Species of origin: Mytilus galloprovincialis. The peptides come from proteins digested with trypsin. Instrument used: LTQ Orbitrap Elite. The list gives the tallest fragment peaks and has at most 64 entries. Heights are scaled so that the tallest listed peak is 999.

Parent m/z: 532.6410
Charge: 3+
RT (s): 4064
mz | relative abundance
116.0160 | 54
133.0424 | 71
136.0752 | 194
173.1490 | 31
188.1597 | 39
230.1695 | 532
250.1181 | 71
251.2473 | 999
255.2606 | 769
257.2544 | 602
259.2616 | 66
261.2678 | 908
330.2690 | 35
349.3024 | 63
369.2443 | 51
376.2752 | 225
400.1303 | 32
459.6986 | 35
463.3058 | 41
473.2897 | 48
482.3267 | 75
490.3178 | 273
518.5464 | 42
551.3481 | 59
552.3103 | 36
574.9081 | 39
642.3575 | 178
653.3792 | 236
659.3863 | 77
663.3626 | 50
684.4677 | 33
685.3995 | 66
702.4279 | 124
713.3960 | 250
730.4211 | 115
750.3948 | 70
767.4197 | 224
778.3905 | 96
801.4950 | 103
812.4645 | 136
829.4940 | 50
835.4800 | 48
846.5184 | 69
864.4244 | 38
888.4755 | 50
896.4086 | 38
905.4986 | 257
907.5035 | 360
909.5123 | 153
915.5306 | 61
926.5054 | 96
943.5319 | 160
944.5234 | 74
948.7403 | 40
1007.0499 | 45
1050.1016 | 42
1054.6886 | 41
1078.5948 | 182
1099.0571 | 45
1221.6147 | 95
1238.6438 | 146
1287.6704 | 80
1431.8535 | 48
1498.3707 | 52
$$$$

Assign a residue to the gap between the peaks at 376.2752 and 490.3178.
Delta = 114.0426; match: asparagine (N) (residue mass 114.0429).

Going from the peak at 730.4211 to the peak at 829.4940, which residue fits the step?
Observed 99.0729, residue mass 99.0684, matched to valine (V).

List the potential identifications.
(tmt)-RLC(cam)AVNYNK(tmt)
Match probability: 99%

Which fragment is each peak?
Imm-C(cam) = 133.0424 | Imm-Y = 136.0752 | intact tag = 230.1695 | y1 = 376.2752 | y2-NH3 = 473.2897 | b2-NH3 = 482.3267 | y2 = 490.3178 | b3-NH3 = 642.3575 | y3 = 653.3792 | b3 = 659.3863 | a4 = 702.4279 | b4-NH3 = 713.3960 | b4 = 730.4211 | y4-NH3 = 750.3948 | y4 = 767.4197 | a5 = 801.4950 | b5-NH3 = 812.4645 | b5 = 829.4940 | b6-NH3 = 926.5054 | b6 = 943.5319

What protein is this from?
Phenylalanyl-tRNA synthetase beta chain (MGAL_10B012203, A0A8B6DZJ3), residues 216 to 224.

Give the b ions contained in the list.
b3, b4, b5 and b6.

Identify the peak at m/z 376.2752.
The signal at m/z 376.2752 is annotated y1: the last residue (K), charge 1+.